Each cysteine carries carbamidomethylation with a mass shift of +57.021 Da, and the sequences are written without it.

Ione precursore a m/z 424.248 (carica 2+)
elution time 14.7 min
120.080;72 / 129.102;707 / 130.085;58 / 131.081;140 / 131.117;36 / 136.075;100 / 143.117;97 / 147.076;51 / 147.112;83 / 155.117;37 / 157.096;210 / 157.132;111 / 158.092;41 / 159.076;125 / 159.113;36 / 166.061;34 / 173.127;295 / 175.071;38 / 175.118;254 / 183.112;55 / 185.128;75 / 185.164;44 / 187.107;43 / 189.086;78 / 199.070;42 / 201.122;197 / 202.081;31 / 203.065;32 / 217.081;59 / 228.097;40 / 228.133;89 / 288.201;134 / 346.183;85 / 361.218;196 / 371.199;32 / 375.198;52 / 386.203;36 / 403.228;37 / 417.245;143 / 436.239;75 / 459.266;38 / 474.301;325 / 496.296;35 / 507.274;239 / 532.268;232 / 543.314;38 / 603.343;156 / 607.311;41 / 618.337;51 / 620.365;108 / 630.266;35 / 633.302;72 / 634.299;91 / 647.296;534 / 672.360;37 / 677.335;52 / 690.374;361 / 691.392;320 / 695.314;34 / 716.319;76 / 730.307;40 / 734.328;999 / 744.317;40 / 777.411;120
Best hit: GVAIASTTK
ID confidence: 0.99
Calculated mass: 846.4811 Da; Intensity explained: 23%; Bonds covered: 5 of 8; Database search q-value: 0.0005; Protein: Exportin-7 (xpo-7, Q18476); Position in protein: 734-742; Precursor neutral mass: 846.481 Da; Stretches of unproven order: G1-V2, S6-T8
Peak annotations: 147.112 y1; 436.239 y4; 507.274 y5; 620.365 y6; 691.392 y7; 157.096 b2; 228.133 b3; 130.085 y1-NH3; 129.102 a2

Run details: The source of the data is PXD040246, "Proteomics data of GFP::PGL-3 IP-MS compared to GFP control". The biological source of the sample is Caenorhabditis elegans. The sample: material: embryos; treatment: heat stress (26 °C); extract: GFP-Trap immunoprecipitation. The proteins were cleaved with trypsin. MS2 spectra: HCD, acquired on Orbitrap Exploris 480.